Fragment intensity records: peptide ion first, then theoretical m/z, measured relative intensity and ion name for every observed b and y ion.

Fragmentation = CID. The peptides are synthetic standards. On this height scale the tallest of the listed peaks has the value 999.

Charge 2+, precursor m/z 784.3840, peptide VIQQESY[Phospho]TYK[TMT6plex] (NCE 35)
341.218 | 50 = b3
376.276 | 200 = y1
469.277 | 50 = b4
485.728 | 30 = y5^2+
539.339 | 140 = y2
550.249 | 20 = y6^2+
598.320 | 120 = b5
614.278 | 70 = y7^2+
640.387 | 230 = y3
678.308 | 230 = y8^2+
685.352 | 70 = b6
734.850 | 999 = y9^2+
883.416 | 130 = y4
928.381 | 60 = b7
970.448 | 310 = y5
1029.429 | 60 = b8
1099.491 | 30 = y6
1192.492 | 60 = b9
1227.550 | 20 = y7

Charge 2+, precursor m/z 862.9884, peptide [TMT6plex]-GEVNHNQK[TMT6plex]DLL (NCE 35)
416.234 | 70 = b2
515.303 | 40 = b3
629.346 | 80 = b4
683.386 | 80 = b8^2+
717.471 | 40 = y4
719.896 | 10 = y10^2+
740.899 | 999 = b9^2+
766.405 | 60 = b5
797.441 | 260 = b10^2+
845.529 | 110 = y5
880.447 | 30 = b6
959.572 | 80 = y6
1008.506 | 30 = b7
1096.631 | 60 = y7
1210.674 | 60 = y8
1309.743 | 40 = y9

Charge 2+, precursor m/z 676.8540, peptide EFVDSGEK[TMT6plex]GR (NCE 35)
277.118 | 20 = b2
376.187 | 20 = b3
388.235 | 30 = y5^2+
431.751 | 999 = y6^2+
489.264 | 60 = y7^2+
538.799 | 60 = y8^2+
561.287 | 10 = b8^2+
578.246 | 10 = b5
589.398 | 80 = y3
612.333 | 300 = y9^2+
635.267 | 20 = b6
718.441 | 10 = y4
764.310 | 10 = b7
775.462 | 30 = y5
862.494 | 40 = y6
977.521 | 50 = y7
1076.590 | 20 = y8
1178.589 | 50 = b9

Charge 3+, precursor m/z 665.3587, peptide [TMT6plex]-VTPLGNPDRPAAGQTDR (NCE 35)
329.239 | 130 = b1
391.194 | 10 = y3
408.204 | 30 = y8^2+
430.286 | 150 = b2
486.254 | 340 = y9^2+
576.274 | 120 = y5
590.338 | 170 = b9^2+
592.294 | 50 = y11^2+
638.864 | 30 = b10^2+
640.423 | 100 = b4
647.311 | 80 = y6
649.316 | 20 = y12^2+
674.383 | 10 = b11^2+
677.827 | 20 = y13^2+
697.445 | 90 = b5
709.901 | 50 = b12^2+
718.348 | 40 = y7
734.369 | 20 = y14^2+
738.412 | 50 = b13^2+
782.895 | 130 = y15^2+
802.441 | 130 = b14^2+
811.488 | 320 = b6
815.401 | 380 = y8
833.419 | 320 = y16^2+
852.965 | 30 = b15^2+
910.479 | 999 = b16^2+
971.502 | 20 = y9
1023.567 | 220 = b8

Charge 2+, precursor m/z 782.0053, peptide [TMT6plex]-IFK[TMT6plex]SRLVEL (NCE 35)
315.203 | 40 = y5^2+
343.254 | 60 = b1
490.323 | 30 = b2
537.348 | 60 = y7^2+
545.860 | 170 = b5^2+
602.403 | 70 = b6^2+
610.882 | 60 = y8^2+
629.398 | 50 = y5
651.937 | 190 = b7^2+
716.430 | 999 = y6
847.581 | 40 = b3
934.613 | 20 = b4
1073.688 | 60 = y7
1090.714 | 10 = b5
1203.798 | 20 = b6
1220.756 | 160 = y8

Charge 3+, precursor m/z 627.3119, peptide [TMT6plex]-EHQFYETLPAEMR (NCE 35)
248.639 | 14 = b2^2+
302.150 | 42 = y5^2+
306.159 | 69 = y2
312.669 | 180 = b3^2+
359.213 | 28 = b1
386.203 | 194 = b4^2+
467.735 | 153 = b5^2+
496.272 | 125 = b2
506.239 | 28 = y4
532.256 | 250 = b6^2+
582.780 | 264 = b7^2+
603.292 | 999 = y5
639.322 | 55 = b8^2+
687.848 | 14 = b9^2+
692.832 | 14 = y11^2+
716.376 | 97 = y6
771.399 | 83 = b4
787.888 | 28 = b11^2+
817.424 | 180 = y7
934.462 | 28 = b5
946.466 | 125 = y8
1109.530 | 83 = y9
1277.636 | 28 = b8

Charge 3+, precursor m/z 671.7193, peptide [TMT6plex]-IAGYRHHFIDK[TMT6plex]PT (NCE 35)
343.254 | 50 = b1
345.205 | 20 = y4^2+
395.742 | 40 = b5^2+
414.291 | 40 = b2
464.272 | 20 = b6^2+
471.313 | 10 = b3
532.801 | 50 = b7^2+
543.811 | 40 = y7^2+
574.376 | 220 = y3
606.335 | 110 = b8^2+
612.340 | 170 = y8^2+
634.376 | 50 = b4
689.403 | 40 = y4
690.391 | 20 = y9^2+
720.391 | 999 = b10^2+
771.923 | 10 = y10^2+
790.477 | 50 = b5
800.433 | 70 = y11^2+
802.487 | 70 = y5
835.952 | 170 = y12^2+
899.020 | 40 = b11^2+
927.536 | 90 = b6
949.556 | 80 = y6
1086.615 | 20 = y7
1211.664 | 10 = b8
1223.673 | 20 = y8
1439.775 | 20 = b10

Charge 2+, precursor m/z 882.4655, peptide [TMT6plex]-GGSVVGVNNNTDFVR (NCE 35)
274.187 | 10 = y2
287.192 | 40 = b1
344.213 | 80 = b2
421.256 | 769 = y3
431.245 | 450 = b3
530.314 | 739 = b4
536.283 | 60 = y4
629.382 | 719 = b5
637.330 | 60 = y5
686.403 | 460 = b6
751.373 | 90 = y6
785.472 | 549 = b7
865.416 | 230 = y7
899.515 | 190 = b8
979.459 | 400 = y8
1013.558 | 150 = b9
1078.528 | 140 = y9
1127.601 | 110 = b10
1135.549 | 999 = y10
1228.648 | 70 = b11
1234.617 | 519 = y11
1333.686 | 130 = y12
1343.675 | 839 = b12
1420.718 | 70 = y13
1477.739 | 80 = y14
1490.744 | 100 = b13
1589.812 | 210 = b14

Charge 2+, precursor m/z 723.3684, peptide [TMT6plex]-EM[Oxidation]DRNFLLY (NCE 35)
544.266 | 500 = y8^2+
576.289 | 666 = b7^2+
621.275 | 333 = b3
632.831 | 999 = b8^2+
825.462 | 666 = y6

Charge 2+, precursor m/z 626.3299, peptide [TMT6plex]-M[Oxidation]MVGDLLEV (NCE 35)
247.129 | 250 = y2
360.213 | 100 = y3
473.297 | 50 = y4
508.246 | 100 = b2
588.324 | 50 = y5
607.315 | 150 = b3
744.414 | 50 = y7
779.363 | 200 = b5
892.447 | 750 = b6
1005.531 | 999 = b7
1134.574 | 50 = b8

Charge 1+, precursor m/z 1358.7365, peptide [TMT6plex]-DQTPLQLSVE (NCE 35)
473.256 | 150 = b2
574.303 | 500 = b3
671.356 | 30 = b4
784.440 | 290 = b5
785.440 | 100 = y7
886.488 | 20 = y8
912.499 | 999 = b6
1014.547 | 40 = y9
1025.583 | 819 = b7
1112.615 | 579 = b8
1211.683 | 480 = b9

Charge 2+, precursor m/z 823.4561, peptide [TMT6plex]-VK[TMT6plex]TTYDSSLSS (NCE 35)
329.239 | 20 = b1
393.198 | 629 = y4
526.331 | 50 = b5^2+
583.845 | 999 = b6^2+
627.361 | 200 = b7^2+
659.340 | 10 = y10^2+
670.877 | 529 = b8^2+
686.497 | 50 = b2
727.419 | 569 = b9^2+
770.935 | 899 = b10^2+
787.544 | 40 = b3
888.592 | 20 = b4
1051.655 | 40 = b5
1166.682 | 40 = b6
1253.714 | 20 = b7
1317.674 | 30 = y10
1340.746 | 30 = b8